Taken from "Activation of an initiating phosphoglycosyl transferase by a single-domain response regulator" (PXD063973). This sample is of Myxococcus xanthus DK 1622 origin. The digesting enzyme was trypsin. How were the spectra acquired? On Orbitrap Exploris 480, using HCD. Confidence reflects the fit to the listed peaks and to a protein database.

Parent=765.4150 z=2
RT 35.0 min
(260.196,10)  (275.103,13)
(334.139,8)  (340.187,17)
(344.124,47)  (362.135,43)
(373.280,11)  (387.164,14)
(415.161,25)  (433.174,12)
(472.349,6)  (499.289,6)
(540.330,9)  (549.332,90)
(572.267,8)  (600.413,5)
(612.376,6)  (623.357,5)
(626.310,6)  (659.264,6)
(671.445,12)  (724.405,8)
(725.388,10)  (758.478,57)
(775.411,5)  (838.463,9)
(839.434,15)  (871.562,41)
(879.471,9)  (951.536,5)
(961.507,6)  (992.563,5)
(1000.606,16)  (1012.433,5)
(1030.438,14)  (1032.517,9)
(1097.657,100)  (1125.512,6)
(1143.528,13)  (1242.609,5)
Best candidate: [Gln->pyro-Glu]-QYSAPEISAQVLLK
Certainty: confident
Precursor error: +1.1 ppm | Share of listed intensity explained: 77% | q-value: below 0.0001 | Source protein: Chaperone protein DnaK (dnaK, A0AAE6KSK2) | Neutral mass: 1528.815 Da
Assigned peaks: 260.196 -> y2, 275.103 -> b2, 334.139 -> a3, 340.187 -> internal-PEI, 344.124 -> b3-18, 362.135 -> b3, 373.280 -> y3, 415.161 -> b4-18, 433.174 -> b4, 472.349 -> y4, 540.330 -> y10-18^2+, 549.332 -> y10^2+, 600.413 -> y5, 626.310 -> internal-PEISAQ, 659.264 -> b6, 671.445 -> y6, 758.478 -> y7, 871.562 -> y8, 1000.606 -> y9, 1097.657 -> y10